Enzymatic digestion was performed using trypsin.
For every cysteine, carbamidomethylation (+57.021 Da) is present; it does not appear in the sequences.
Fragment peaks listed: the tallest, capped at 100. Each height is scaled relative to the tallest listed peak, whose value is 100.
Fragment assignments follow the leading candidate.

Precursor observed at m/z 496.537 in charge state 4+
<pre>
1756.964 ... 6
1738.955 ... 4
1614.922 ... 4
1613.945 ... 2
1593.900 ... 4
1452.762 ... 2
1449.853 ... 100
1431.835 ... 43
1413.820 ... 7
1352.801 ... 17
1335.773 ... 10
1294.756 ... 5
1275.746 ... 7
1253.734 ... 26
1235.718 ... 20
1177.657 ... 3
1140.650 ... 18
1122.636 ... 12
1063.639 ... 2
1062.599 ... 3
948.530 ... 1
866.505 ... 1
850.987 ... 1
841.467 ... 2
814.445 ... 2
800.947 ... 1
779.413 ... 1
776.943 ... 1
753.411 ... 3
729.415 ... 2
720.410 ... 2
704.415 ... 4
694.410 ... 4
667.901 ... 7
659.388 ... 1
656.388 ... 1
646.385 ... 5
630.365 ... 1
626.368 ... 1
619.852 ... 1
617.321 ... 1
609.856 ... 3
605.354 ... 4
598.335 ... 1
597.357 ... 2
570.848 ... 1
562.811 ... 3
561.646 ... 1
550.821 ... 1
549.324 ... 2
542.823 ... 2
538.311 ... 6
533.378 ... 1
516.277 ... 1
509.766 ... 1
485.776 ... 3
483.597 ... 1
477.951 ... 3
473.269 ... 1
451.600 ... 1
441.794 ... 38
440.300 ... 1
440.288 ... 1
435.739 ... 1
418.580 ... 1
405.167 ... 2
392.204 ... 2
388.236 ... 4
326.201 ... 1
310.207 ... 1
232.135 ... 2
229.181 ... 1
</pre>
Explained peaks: 310.207: internal PVI, 388.236: y3, 418.580: y11^3, 451.600: y12^3, 473.269: internal YPVI, 485.776: y8^2, 516.277: b5-18, 538.311: y14^3, 598.335: y5-18, 667.901: y12-18^2, 814.445: y7, 841.467: y15-18^2, 1122.636: y10-18, 1140.650: y10, 1235.718: y11-18, 1253.734: y11, 1335.773: y12-17, 1352.801: y12, 1431.835: y13-18, 1449.853: y13, 1738.955: y16-18, 1756.964: y16
Leading candidate: LIGSYPVIGIRPTIDGRR
Estimated probability: 99%
Could also be: none found
Modified residues: none
Elemental formula: C89H151N27O24
Bond coverage: 9 of 17
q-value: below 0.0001
Neutral mass: 1982.119 Da